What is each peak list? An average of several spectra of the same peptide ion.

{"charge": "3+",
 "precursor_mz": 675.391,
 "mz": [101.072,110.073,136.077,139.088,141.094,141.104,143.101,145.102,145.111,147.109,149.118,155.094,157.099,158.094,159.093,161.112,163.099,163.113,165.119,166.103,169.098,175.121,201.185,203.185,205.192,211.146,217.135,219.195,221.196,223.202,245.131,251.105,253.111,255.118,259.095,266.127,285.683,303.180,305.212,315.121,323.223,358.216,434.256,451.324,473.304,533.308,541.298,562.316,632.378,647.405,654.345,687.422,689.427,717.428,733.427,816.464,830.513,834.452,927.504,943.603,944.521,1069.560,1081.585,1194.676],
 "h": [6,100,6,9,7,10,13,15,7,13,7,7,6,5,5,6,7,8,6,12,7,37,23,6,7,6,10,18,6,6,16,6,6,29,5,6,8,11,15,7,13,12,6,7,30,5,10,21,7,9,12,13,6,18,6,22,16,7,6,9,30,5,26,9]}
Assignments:
* 175.12 = y1+ +R
* 687.42 = y6+
* 816.46 = y7+ +E
* 944.52 = y8+ +Q
* 1081.59 = y9+ +H
* 541.30 = y9++
* 1194.68 = y10+ +I
* 473.30 = b2+ +[iTRAQ8plex]-PA
* 717.43 = b4+ +PF
* 830.51 = b5+ +L
* 943.60 = b6+ +I
* 158.09 = y1-NH3+
* 927.50 = y8-NH3+
* 689.43 = a4+
* 141.10 = internal AP-CO
* 169.10 = internal AP
* 217.14 = internal PF-CO
* 245.13 = internal PF
* 266.13 = internal HQ
* 358.22 = internal PFL
* 101.07 = imm(Q)
* 110.07 = imm(H)
* 305.21 = intact tag
Peptide matches: {"[iTRAQ8plex]-PAPFLIHQESNVIVR": "99%"}
PTMs: an iTRAQ 8-plex tag on the N-terminus | Monoisotopic mass: 2023.1521 Da | Intensity explained: 53% | Cleavages seen: 8 of 14

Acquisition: Sample organism: Escherichia coli. MS2 fragmentation method: HCD.